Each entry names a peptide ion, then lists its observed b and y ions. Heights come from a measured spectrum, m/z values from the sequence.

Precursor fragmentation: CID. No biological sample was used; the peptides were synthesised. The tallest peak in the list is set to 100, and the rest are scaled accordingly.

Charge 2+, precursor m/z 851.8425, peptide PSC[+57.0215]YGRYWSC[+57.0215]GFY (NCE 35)
329.1496	5	y2
345.1227	3	b3
361.1580	1	b6(2+)
386.1711	2	y3
508.1860	3	b4
535.7292	2	b8(2+)
546.2017	12	y4
565.2075	3	b5
579.2453	4	b9(2+)
598.2531	2	y9(2+)
633.2337	19	y5
659.2606	20	b10(2+)
687.7714	34	b11(2+)
721.3086	20	b6
759.8001	7	y11(2+)
761.3055	100	b12(2+)
803.3161	4	y12(2+)
819.3130	11	y6
884.3719	20	b7
982.3763	6	y7
1070.4513	75	b8
1138.4774	4	y8
1157.4833	22	b9
1195.4989	18	y9
1317.5139	7	b10
1358.5623	11	y10
1374.5354	10	b11
1518.5929	7	y11
1521.6038	1	b12
1605.6250	3	y12

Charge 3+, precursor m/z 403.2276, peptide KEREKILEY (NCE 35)
182.0812	50	y1
258.1448	2	b2
272.1479	1	b4(2+)
333.1971	1	y5(2+)
336.1954	1	b5(2+)
392.7374	2	b6(2+)
397.7184	100	y6(2+)
414.2459	1	b3
424.2078	1	y3
449.2794	8	b7(2+)
475.7689	1	y7(2+)
513.8007	70	b8(2+)
537.2919	1	y4
540.2902	10	y8(2+)
543.2885	1	b4
665.3868	1	y5
671.3835	1	b5
784.4676	1	b6
794.4294	1	y6
897.5516	1	b7

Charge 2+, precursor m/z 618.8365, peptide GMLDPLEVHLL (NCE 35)
189.0692	12	b2
245.1860	12	y2
302.1533	15	b3
362.2236	2	y6(2+)
382.2449	20	y3
410.7500	23	y7(2+)
417.1802	44	b4
468.2635	8	y8(2+)
481.3133	21	y4
514.2330	6	b5
524.8055	22	y9(2+)
553.2892	47	b10(2+)
590.3257	25	y10(2+)
610.3559	34	y5
627.3171	12	b6
723.4399	9	y6
756.3597	22	b7
820.4927	100	y7
855.4280	14	b8
935.5197	38	y8
992.4870	12	b9
1048.6038	12	y9

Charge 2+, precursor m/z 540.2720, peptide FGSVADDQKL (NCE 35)
205.0972	11	b2
260.1969	8	y2
292.1292	10	b3
345.1768	22	y6(2+)
388.2554	18	y3
391.1976	8	b4
394.7111	1	y7(2+)
438.2271	5	y8(2+)
462.2347	10	b5
466.7378	6	y9(2+)
474.7247	21	b9(2+)
503.2824	16	y4
577.2617	14	b6
618.3093	42	y5
689.3464	100	y6
692.2886	24	b7
788.4149	17	y7
820.3472	15	b8
875.4469	23	y8
932.4683	10	y9
948.4421	10	b9

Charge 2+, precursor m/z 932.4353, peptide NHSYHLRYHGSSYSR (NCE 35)
339.1411	6	b3
397.1830	2	y7(2+)
425.2143	8	y3
454.7279	2	b7(2+)
502.2045	12	b4
512.2463	10	y4
556.7653	1	y9(2+)
599.2784	16	y5
604.7891	7	b9(2+)
633.2997	7	b10(2+)
639.2634	34	b5
656.2998	59	y6
676.8158	5	b11(2+)
681.8367	10	y11(2+)
720.3318	9	b12(2+)
752.3475	36	b6
763.3684	32	y12(2+)
793.3588	89	y7
801.8635	23	b13(2+)
806.8844	47	y13(2+)
845.3795	26	b14(2+)
875.4139	55	y14(2+)
908.4485	98	b7
956.4221	100	y8
1071.5118	24	b8
1112.5232	3	y9
1208.5708	83	b9
1225.6073	8	y10
1265.5923	11	b10
1352.6243	5	b11
1362.6661	2	y11
1439.6564	4	b12
1525.7295	1	y12
1602.7196	3	b13
1612.7615	1	y13
1689.7517	7	b14

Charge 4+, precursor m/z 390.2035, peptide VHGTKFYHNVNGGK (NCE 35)
119.0709	1	b2(2+)
131.0815	3	y3(2+)
147.1128	4	y1
175.1044	4	b5(3+)
188.1030	1	y4(2+)
198.1055	1	b4(2+)
204.1343	2	y2
224.1272	1	b6(3+)
237.1346	30	b2
261.1557	17	y3
262.1530	5	b5(2+)
278.4817	1	b7(3+)
294.1561	7	b3
294.6586	7	y6(2+)
296.8156	1	y8(3+)
324.1680	9	b8(3+)
345.8384	22	y9(3+)
362.1823	44	b9(3+)
363.1881	8	y7(2+)
375.1987	77	y4
395.2037	5	b4
395.2051	5	b10(3+)
417.2189	1	b7(2+)
422.2193	38	y11(3+)
433.2194	10	b11(3+)
441.2264	80	y12(3+)
444.7198	9	y8(2+)
452.2266	6	b12(3+)
471.2337	17	b13(3+)
474.2671	12	y5
485.7483	18	b8(2+)
486.9128	100	y13(3+)
518.2540	20	y9(2+)
523.2987	8	b5
542.7698	25	b9(2+)
582.3015	2	y10(2+)
588.3100	7	y6
592.3040	7	b10(2+)
632.8253	2	y11(2+)
649.3254	1	b11(2+)
661.3360	1	y12(2+)
670.3671	5	b6
706.3469	1	b13(2+)
725.3689	1	y7
833.4304	1	b7
888.4323	1	y8
1035.5006	1	y9

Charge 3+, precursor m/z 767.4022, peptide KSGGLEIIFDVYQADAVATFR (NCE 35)
222.1343	1	b5(2+)
247.6397	1	y4(2+)
273.1557	1	b3
297.1739	1	y5(2+)
322.1874	13	y2
330.1772	3	b4
343.1976	3	b7(2+)
390.2060	1	y7(2+)
399.7396	1	b8(2+)
423.2350	49	y3
425.7245	8	y8(2+)
443.2613	9	b5
473.2738	6	b9(2+)
489.7538	9	y9(2+)
494.2722	81	y4
530.7873	10	b10(2+)
571.2855	17	y10(2+)
572.3038	11	b6
580.3215	14	b11(2+)
593.3406	44	y5
661.8531	36	b12(2+)
664.3777	26	y6
685.3879	25	b7
725.8824	35	b13(2+)
751.8674	49	y13(2+)
761.4010	5	b14(2+)
779.4046	55	y7
798.4720	29	b8
808.4094	9	y14(2+)
818.9145	23	b15(2+)
850.4418	62	y8
854.4330	70	b16(2+)
903.9673	100	b17(2+)
929.4727	10	y16(2+)
939.4858	74	b18(2+)
945.5404	10	b9
978.5003	60	y9
986.0148	10	y17(2+)
990.0096	38	b19(2+)
1014.5255	13	y18(2+)
1060.5674	14	b10
1063.5438	20	b20(2+)
1086.5522	13	y20(2+)
1141.5636	19	y10
1159.6357	18	b11
1240.6321	1	y11
1322.6991	29	b12
1355.6591	2	y12
1450.7577	1	b13
1502.7274	1	y13
1521.7948	1	b14
1636.8217	1	b15
1707.8589	1	b16

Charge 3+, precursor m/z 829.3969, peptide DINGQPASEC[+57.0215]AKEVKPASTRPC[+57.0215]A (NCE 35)
250.0856	1	y2
252.1234	1	y4(2+)
343.1612	1	b3
346.1632	1	y6(2+)
347.1384	1	y3
400.1827	2	b4
430.2082	1	y8(2+)
494.2556	2	y9(2+)
503.2395	1	y4
528.2413	2	b5
543.7899	1	y10(2+)
604.2872	1	y5
608.3112	1	y11(2+)
625.2940	1	b6
636.2879	1	b12(2+)
672.3586	1	y12(2+)
691.3192	1	y6
696.3311	1	b7
700.8091	1	b13(2+)
707.8772	1	y13(2+)
750.3434	1	b14(2+)
762.3563	2	y7
783.3632	1	b8
814.3909	1	b15(2+)
852.4138	1	y15(2+)
859.4091	19	y8
862.9172	1	b16(2+)
895.9298	5	y16(2+)
898.4358	1	b17(2+)
912.4058	1	b9
931.4484	3	y17(2+)
979.9748	100	y18(2+)
987.5040	4	y9
992.4756	1	b19(2+)
1044.0040	3	y19(2+)
1070.5262	1	b20(2+)
1072.4364	9	b10
1072.5148	9	y20(2+)
1086.5724	1	y10
1119.0526	1	b21(2+)
1129.5363	7	y21(2+)
1143.4735	1	b11
1199.0679	1	b22(2+)
1215.6150	1	y11
1271.5685	1	b12
1343.7100	1	y12
1400.6111	1	b13
1414.7471	1	y13
1499.6794	2	b14
1574.7777	1	y14
1627.7744	1	b15
1958.9423	1	y18

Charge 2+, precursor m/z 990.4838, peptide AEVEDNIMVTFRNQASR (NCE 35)
300.1554	1	b3
333.1881	1	y3
429.1980	1	b4
461.2467	1	y4
490.2570	1	y8(2+)
539.7913	1	y9(2+)
544.2249	1	b5
575.2896	5	y5
605.3115	3	y10(2+)
658.2679	2	b6
661.8535	2	y11(2+)
703.3427	2	b12(2+)
718.8750	100	y12(2+)
731.3907	1	y6
760.3641	2	b13(2+)
771.3519	3	b7
776.3884	18	y13(2+)
824.3934	1	b14(2+)
840.9097	2	y14(2+)
859.9120	2	b15(2+)
878.4591	3	y7
890.4440	45	y15(2+)
902.3924	3	b8
903.4280	1	b16(2+)
979.5068	2	y8
1001.4608	1	b9
1078.5752	1	y9
1102.5085	1	b10
1209.6157	2	y10
1322.6997	1	y11
1405.6780	2	b12
1436.7427	1	y12
1519.7209	2	b13
1551.7697	1	y13
1647.7795	1	b14
1680.8123	1	y14
1718.8167	1	b15
1779.8806	1	y15
1805.8486	2	b16